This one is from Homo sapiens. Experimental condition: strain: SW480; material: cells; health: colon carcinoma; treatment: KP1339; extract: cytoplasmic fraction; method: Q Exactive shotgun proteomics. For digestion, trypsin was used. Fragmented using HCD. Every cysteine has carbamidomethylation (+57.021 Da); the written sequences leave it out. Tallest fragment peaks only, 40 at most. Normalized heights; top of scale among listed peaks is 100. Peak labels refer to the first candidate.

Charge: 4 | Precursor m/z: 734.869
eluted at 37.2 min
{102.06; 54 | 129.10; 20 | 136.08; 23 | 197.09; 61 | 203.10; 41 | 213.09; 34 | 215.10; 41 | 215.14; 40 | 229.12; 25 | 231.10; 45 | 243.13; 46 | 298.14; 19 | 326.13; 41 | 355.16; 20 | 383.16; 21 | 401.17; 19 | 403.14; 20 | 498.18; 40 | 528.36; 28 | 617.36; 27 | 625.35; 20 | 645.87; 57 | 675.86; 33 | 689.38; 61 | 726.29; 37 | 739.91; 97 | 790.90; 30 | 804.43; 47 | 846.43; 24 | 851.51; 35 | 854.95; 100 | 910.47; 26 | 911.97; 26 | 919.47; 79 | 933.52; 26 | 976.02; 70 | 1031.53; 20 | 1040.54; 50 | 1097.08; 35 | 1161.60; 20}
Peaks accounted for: y4 528.36 | y7 +PPE 851.51 | y10++ +PER 617.36 | y11++ +G 645.87 | y12++ +S 689.38 | y13++ +T 739.91 | y14++ +E 804.43 | y15++ +T 854.95 | y16++ +E 919.47 | y17++ +L 976.02 | y18++ +E 1040.54 | y19++ +L 1097.08 | y20++ +E 1161.60 | b2 +[Acetyl]-AT 215.10 | b4 +EG 401.17 | y1-H2O 129.10 | y15-NH3++ 846.43 | y16-H2O++ 910.47 | y18-H2O++ 1031.53 | b2-H2O 197.09 | b3-H2O 326.13 | b4-H2O 383.16 | b5-H2O 498.18 | b7-H2O 726.29 | TE-CO internal 203.10 | TE-H2O internal 213.09 | EL-CO internal 215.14 | VE internal 229.12 | TE internal 231.10 | EL internal 243.13 | TEGD internal 403.14 | imm. E 102.06
Top candidate: [Acetyl]-ATEGDVELELETETSGPERPPEKPRK
ID confidence: 99%
Lower-ranked matches: none found
PTMs: acetylation on the N-terminus
Formula: C124H202N34O48
Calculated mass: 2935.4411 Da
Intensity explained: 87%
Bonds covered: 15 of 25
Protein: Huntingtin-interacting protein K (HYPK, Q9NX55)
Organism: Homo sapiens
Precursor neutral mass: 2935.447 Da
Residues whose order the peaks leave open: A1-T2, E3-G4, D5-V6, P17-R19, P20-E22, K23-K26